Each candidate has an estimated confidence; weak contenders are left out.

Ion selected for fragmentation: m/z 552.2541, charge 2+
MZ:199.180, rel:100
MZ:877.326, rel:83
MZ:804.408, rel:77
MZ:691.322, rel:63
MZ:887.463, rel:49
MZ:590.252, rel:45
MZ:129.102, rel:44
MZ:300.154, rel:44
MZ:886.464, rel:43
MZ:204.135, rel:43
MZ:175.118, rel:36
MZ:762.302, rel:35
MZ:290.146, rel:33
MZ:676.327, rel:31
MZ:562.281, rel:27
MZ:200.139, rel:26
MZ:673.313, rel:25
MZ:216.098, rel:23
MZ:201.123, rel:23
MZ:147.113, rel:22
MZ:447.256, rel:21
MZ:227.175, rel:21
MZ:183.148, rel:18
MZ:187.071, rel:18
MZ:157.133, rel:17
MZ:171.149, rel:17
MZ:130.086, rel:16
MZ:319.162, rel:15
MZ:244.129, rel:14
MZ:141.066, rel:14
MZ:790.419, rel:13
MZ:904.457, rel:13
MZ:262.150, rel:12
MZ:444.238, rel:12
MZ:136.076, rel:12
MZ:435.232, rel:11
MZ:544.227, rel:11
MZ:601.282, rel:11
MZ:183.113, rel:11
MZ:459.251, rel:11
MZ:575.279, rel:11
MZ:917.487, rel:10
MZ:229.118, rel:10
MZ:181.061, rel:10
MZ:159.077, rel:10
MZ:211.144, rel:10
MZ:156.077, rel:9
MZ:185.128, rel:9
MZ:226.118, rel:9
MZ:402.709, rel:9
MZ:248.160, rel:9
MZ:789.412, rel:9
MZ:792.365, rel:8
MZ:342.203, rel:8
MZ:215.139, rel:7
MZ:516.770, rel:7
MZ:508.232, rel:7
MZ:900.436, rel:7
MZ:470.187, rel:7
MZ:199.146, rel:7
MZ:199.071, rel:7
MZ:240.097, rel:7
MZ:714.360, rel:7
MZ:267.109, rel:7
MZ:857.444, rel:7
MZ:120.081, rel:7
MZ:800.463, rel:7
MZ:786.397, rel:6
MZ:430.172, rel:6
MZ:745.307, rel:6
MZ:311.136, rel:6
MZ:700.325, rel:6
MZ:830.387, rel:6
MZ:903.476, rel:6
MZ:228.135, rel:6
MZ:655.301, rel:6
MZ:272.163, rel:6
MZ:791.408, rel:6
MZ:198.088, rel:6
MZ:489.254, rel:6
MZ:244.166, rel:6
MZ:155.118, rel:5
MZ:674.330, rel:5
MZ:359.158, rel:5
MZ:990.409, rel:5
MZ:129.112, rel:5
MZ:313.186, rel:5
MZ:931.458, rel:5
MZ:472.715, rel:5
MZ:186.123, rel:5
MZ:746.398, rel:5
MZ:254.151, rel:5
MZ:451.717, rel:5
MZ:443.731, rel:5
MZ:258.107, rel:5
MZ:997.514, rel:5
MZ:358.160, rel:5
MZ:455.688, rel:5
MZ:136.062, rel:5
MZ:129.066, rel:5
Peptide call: LIDGDGAGDDR 99%
Formula: C43H70N14O20 | Calculated monoisotopic mass: 1102.4891 Da | Error: +4.1 ppm | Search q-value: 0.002 | Protein: THO complex subunit 7 (THOC7, Q6I9Y2) | Position in protein: 15-25 | Organism: Homo sapiens | Specificity: one end was not made by the enzyme | Order not shown by the fragments: G4-D5, G6-D9
Marked peaks:
  129.11 Imm-R
  175.12 y1
  199.18 a2
  227.18 b2
  290.15 y2
  342.20 b3
  590.25 y6
  762.30 y8
  877.33 y9
  990.41 y10

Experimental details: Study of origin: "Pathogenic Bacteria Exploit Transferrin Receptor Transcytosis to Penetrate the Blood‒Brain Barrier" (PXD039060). Taxonomy: Homo sapiens. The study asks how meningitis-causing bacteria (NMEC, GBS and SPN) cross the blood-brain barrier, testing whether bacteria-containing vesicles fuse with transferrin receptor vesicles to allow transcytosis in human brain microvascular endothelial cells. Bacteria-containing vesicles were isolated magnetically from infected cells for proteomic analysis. The protein sample was treated with trypsin for digestion. The instrument was Q Exactive HF, and the fragmentation method was HCD.